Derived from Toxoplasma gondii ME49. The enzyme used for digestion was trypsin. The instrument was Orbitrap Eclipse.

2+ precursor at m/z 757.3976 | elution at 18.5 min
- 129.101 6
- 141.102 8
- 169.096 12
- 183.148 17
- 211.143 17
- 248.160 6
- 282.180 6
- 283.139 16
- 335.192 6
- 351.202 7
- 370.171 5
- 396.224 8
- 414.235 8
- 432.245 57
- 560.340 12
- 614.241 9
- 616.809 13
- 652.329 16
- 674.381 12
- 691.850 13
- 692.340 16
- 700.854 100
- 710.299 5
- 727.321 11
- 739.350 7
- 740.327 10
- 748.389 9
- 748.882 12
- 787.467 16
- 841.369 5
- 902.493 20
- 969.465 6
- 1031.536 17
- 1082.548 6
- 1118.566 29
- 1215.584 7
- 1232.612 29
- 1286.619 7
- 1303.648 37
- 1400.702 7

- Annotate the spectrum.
  700.854 -> y13++, 432.245 -> y4, 1303.648 -> y12, 1232.612 -> y11, 1118.566 -> y10, 902.493 -> y8, 1031.536 -> y9, 183.148 -> a2, 211.143 -> b2, 283.139 -> internal PAN, 652.329 -> y12++, 692.340 -> y13-NH3++, 787.467 -> y7, 616.809 -> y11++, 691.850 -> y13-H2O++, 748.882 -> parent-NH3++, 169.096 -> internal PA, 674.381 -> y6, 560.340 -> y5, 727.321 -> b7, 748.389 -> parent-H2O++, 614.241 -> internal PANSED, 396.224 -> b4, 141.102 -> internal PA-CO, 414.235 -> y4-H2O, 1286.619 -> y12-NH3, 1215.584 -> y11-NH3, 1400.702 -> y13, 282.180 -> b3, 129.101 -> y1-H2O, 248.160 -> y2, 1082.548 -> b10, 335.192 -> y3, 710.299 -> b7-NH3, 370.171 -> internal PANS

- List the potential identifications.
    LPANSEDLNKPSTK - confident

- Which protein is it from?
  Activating signal cointegrator 1 complex subunit 3 family 1 ASCC3L1, putative (TGME49_223390, S8G5E6), residues 1942 to 1955.

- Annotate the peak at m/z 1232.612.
  At m/z 1232.612: y11, corresponding to the last 11 residues (NSEDLNKPSTK), charge 1+.

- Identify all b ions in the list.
  b2, b3, b4, b7 and b10.